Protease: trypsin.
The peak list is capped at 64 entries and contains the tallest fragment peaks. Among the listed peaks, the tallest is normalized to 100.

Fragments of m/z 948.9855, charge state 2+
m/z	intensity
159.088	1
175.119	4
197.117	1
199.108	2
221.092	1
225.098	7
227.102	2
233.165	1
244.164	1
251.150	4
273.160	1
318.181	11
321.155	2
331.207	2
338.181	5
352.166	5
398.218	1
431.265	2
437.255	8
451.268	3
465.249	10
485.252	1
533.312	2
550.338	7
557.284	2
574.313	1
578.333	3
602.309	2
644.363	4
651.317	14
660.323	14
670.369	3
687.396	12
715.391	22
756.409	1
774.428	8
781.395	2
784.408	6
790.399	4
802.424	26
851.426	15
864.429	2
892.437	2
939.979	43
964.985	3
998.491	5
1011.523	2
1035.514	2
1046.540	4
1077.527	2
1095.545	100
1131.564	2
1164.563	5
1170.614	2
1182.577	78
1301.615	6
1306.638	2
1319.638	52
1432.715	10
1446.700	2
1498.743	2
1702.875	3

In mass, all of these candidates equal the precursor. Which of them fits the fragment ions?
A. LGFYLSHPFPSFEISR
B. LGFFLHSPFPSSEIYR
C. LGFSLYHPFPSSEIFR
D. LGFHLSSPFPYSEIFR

The answer is LGFFLHSPFPSSEIYR, option B.

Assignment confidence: 99%
Peak assignments: y1 = 175.119, int HS = 225.098, int LH = 251.150, b3 = 318.181, y2-NH3 = 321.155, y2 = 338.181, int GFF = 352.166, int FLH = 398.218, a4 = 437.255, y3 = 451.268, b4 = 465.249, int FLHS = 485.252, a5 = 550.338, b5 = 578.333, y11-H2O 2+ = 651.317, y11 2+ = 660.323, a6 = 687.396, b6 = 715.391, a7 = 774.428, y13-H2O 2+ = 781.395, b7-H2O = 784.408, y13 2+ = 790.399, b7 = 802.424, y7 = 851.426, y15 2+ = 892.437, p-H2O 2+ = 939.979, y8 = 998.491, b9 = 1046.540, y9-H2O = 1077.527, y9 = 1095.545, y10-H2O = 1164.563, y10 = 1182.577, y11-H2O = 1301.615, y11 = 1319.638, y12 = 1432.715, b13 = 1446.700